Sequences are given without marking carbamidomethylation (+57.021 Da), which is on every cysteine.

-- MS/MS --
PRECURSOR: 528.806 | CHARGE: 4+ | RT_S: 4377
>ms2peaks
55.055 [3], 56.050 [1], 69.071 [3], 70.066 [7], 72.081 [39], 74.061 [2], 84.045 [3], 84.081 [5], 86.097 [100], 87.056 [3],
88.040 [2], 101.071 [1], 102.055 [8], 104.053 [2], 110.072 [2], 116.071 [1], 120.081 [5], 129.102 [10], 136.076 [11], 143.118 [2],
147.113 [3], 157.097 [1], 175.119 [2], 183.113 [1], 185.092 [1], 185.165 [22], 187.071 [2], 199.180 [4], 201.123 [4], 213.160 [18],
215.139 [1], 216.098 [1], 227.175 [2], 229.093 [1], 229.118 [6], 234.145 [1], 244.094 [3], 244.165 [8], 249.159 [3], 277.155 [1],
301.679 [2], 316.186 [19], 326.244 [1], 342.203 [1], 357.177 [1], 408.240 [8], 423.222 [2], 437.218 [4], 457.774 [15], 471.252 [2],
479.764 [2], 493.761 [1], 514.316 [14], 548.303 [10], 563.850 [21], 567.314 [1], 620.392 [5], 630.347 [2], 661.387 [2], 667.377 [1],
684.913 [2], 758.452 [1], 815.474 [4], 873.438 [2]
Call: IDKSSVNEIVLVGGSTRIPK - 99%
Matched intensity: 78% | Bonds covered: 11 of 19 | Order not shown by the fragments: I1-D2, K3-V6, G14-I18
Annotation: y1 = 147.113 | y1++ = 74.061 | y2 = 244.165 | y7 = 758.452 | y8 = 815.474 | y8++ = 408.240 | y9++ = 457.774 | y10++ = 514.316 | y11++ = 563.850 | y12++ = 620.392 | y13++ = 684.913 | b2 = 229.118 | b6 = 630.347 | b8 = 873.438 | b8++ = 437.218 | b9++ = 493.761 | y1-H2O = 129.102 | a2 = 201.123 | int. VG = 157.097 | int. IV-CO = 185.165 | int. IV = 213.160 | int. NE-CO = 216.098 | int. NE = 244.094 | int. IVL = 326.244 | int. EIV = 342.203 | int. NEI = 357.177 | Imm-P = 70.066 | Imm-V = 72.081 | Imm-E-H2O = 84.045 | Imm-K-NH3 = 84.081 | Imm-L/I = 86.097 | Imm-N = 87.056 | Imm-D = 88.040 | Imm-E = 102.055

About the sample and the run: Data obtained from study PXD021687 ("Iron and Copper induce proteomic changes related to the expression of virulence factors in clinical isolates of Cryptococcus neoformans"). Biological source: Cryptococcus neoformans VNI. Sample conditions: strain: clinical isolate 2807 (VNI); material: cytoplasmic protein extract of yeast cells; medium: minimal medium. The digestion used trypsin. What were the spectra measured on? Q Exactive HF.